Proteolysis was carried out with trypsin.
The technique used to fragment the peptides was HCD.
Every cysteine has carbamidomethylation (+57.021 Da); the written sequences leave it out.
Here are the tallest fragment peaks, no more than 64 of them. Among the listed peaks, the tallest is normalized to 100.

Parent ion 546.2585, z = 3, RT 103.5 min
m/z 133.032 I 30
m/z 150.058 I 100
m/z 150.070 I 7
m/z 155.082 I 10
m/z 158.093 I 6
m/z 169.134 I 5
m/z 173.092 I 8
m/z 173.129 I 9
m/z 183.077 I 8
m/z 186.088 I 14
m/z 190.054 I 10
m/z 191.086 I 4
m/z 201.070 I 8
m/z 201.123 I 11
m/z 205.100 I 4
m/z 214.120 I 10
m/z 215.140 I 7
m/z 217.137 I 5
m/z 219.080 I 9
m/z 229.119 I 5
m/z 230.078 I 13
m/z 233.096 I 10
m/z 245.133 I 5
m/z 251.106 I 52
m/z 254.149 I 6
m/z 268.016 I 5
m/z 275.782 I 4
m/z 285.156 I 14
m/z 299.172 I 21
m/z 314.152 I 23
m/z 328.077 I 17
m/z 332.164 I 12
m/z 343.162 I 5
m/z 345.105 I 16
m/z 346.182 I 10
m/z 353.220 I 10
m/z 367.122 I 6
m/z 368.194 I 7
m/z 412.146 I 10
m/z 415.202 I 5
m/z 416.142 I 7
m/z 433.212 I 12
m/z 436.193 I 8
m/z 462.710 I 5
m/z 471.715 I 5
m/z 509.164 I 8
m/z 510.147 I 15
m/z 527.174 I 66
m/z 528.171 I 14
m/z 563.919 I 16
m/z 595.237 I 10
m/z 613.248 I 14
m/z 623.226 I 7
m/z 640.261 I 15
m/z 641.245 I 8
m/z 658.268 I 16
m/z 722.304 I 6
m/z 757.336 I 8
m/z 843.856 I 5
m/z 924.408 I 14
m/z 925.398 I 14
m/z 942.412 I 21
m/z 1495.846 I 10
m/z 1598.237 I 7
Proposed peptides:
1) EADNDIVNAIMSLTM (0.90)
PTMs: none; Calculated mass: 1635.7484 Da; Mass error: +3.2 ppm; Intensity explained: 67%; Bond coverage: 5 of 14; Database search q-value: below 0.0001; Precursor neutral mass: 1635.754 Da
Fragment assignments:
m/z 133.032 I 30 [?]
m/z 150.058 I 100 [y1]
m/z 150.070 I 7 [?]
m/z 155.082 I 10 [?]
m/z 158.093 I 6 [internal NA-28]
m/z 169.134 I 5 [?]
m/z 173.092 I 8 [a2]
m/z 173.129 I 9 [internal SL-28]
m/z 183.077 I 8 [b2-18]
m/z 186.088 I 14 [internal NA]
m/z 190.054 I 10 [?]
m/z 191.086 I 4 [internal MS-28]
m/z 201.070 I 8 [internal MS-18]
m/z 201.123 I 11 [internal SL]
m/z 205.100 I 4 [?]
m/z 214.120 I 10 [internal VN]
m/z 215.140 I 7 [internal LT]
m/z 217.137 I 5 [internal IM-28]
m/z 219.080 I 9 [internal MS]
m/z 229.119 I 5 [internal DI]
m/z 230.078 I 13 [internal DN]
m/z 233.096 I 10 [y2-18]
m/z 245.133 I 5 [internal IM]
m/z 251.106 I 52 [y2]
m/z 254.149 I 6 [?]
m/z 268.016 I 5 [?]
m/z 275.782 I 4 [?]
m/z 285.156 I 14 [internal VNA]
m/z 299.172 I 21 [internal NAI]
m/z 314.152 I 23 [internal IMS-18]
m/z 328.077 I 17 [?]
m/z 332.164 I 12 [internal IMS]
m/z 343.162 I 5 [internal NDI]
m/z 345.105 I 16 [internal DND]
m/z 346.182 I 10 [y3-18]
m/z 353.220 I 10 [?]
m/z 367.122 I 6 [?]
m/z 368.194 I 7 [?]
m/z 412.146 I 10 [b4-18]
m/z 415.202 I 5 [?]
m/z 416.142 I 7 [internal ADND]
m/z 433.212 I 12 [y4-18]
m/z 436.193 I 8 [?]
m/z 462.710 I 5 [?]
m/z 471.715 I 5 [?]
m/z 509.164 I 8 [?]
m/z 510.147 I 15 [?]
m/z 527.174 I 66 [b5-18]
m/z 528.171 I 14 [?]
m/z 563.919 I 16 [?]
m/z 595.237 I 10 [?]
m/z 613.248 I 14 [?]
m/z 623.226 I 7 [?]
m/z 640.261 I 15 [b6-18]
m/z 641.245 I 8 [b6-17]
m/z 658.268 I 16 [b6]
m/z 722.304 I 6 [?]
m/z 757.336 I 8 [b7]
m/z 843.856 I 5 [?]
m/z 924.408 I 14 [b9-18]
m/z 925.398 I 14 [?]
m/z 942.412 I 21 [b9]
m/z 1495.846 I 10 [?]
m/z 1598.237 I 7 [?]